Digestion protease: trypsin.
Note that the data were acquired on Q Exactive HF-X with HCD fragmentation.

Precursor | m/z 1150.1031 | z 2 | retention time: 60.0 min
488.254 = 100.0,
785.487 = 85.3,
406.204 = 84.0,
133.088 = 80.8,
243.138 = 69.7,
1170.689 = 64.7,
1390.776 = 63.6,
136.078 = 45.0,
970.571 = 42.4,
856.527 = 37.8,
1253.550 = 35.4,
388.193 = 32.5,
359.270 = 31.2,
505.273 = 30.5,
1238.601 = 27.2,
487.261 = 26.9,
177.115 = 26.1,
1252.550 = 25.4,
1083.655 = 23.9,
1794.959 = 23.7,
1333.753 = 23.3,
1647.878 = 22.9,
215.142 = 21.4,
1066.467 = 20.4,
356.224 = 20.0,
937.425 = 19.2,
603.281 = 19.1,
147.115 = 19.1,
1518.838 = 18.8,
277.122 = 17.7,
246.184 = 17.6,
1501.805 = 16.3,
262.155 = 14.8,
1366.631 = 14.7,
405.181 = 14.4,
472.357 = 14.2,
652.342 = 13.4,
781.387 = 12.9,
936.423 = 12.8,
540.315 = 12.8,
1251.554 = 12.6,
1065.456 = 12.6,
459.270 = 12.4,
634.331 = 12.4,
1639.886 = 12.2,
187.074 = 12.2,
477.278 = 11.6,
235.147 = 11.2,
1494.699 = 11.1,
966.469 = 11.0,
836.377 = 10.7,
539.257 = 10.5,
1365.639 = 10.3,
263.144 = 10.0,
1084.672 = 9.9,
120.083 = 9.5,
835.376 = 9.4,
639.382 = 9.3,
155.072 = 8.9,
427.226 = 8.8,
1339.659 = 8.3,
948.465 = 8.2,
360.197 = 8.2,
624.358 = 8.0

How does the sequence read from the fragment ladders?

Taking the precursor at m/z 1150.1031 with its charge of 2+, we get a neutral mass of 2298.192 Da.

Series: y; read from: C-terminus; start: water plus a proton (19.018):
y1 147.115: +128.097 = K
y2 246.184: +99.069 = V
y3 359.270: +113.086 = L/I
y4 472.357: +113.087 = L/I
y ion 785.487: +313.130 = residues not identified by this step
y ion 856.527: +71.040 = A
y ion 970.571: +114.044 = N
y ion 1083.655: +113.084 = L/I
y ion 1170.689: +87.034 = S
y ion 1333.753: +163.064 = Y
y ion 1390.776: +57.023 = G
y ion 1518.838: +128.062 = Q
y ion 1647.878: +129.040 = E
y ion 1794.959: +147.081 = F
From the last y ion to the intact peptide (MH+): 504.24 = residues not identified by this step

Beginning at a proton (1.007), read the b ions from the N-terminus:
b2 243.138: +242.131 = a gap, perhaps E + L/I, or K + N
b3 406.204: +163.066 = Y
b4 505.273: +99.069 = V
b5 652.342: +147.069 = F
b6 781.387: +129.045 = E
b8 966.469: +185.082 = a gap, perhaps A + N, or G + Q

So far the sequence reads [242.131]YVFEQGYSLNA[313.130]LLVK, with masses in place of the unread parts. L is written for L/I.

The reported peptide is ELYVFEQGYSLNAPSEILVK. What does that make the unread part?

EL accounts for the 242.131 gap (calc. 242.127).
PSE accounts for the 313.130 gap (calc. 313.127).
The peptide's calculated mass is 2298.178 Da.

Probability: 0.90
Fragment assignments:
m/z 147.115: y1
m/z 246.184: y2
m/z 359.270: y3
m/z 472.357: y4
m/z 785.487: y7
m/z 856.527: y8
m/z 970.571: y9
m/z 1083.655: y10
m/z 1170.689: y11
m/z 1333.753: y12
m/z 1390.776: y13
m/z 1518.838: y14
m/z 1647.878: y15
m/z 1794.959: y16
m/z 243.138: b2
m/z 406.204: b3
m/z 505.273: b4
m/z 652.342: b5
m/z 781.387: b6
m/z 966.469: b8
m/z 1501.805: y14-NH3
m/z 388.193: b3-H2O
m/z 487.261: b4-H2O
m/z 634.331: b5-H2O
m/z 948.465: b8-H2O
m/z 215.142: a2
m/z 477.278: a4
m/z 235.147: int YV-CO
m/z 263.144: int YV
m/z 277.122: int FE
m/z 356.224: int EIL
m/z 405.181: int FEQ
m/z 427.226: int PSEI
m/z 539.257: int YVFE
m/z 639.382: int PSEILV
m/z 120.083: Imm-F
m/z 136.078: Imm-Y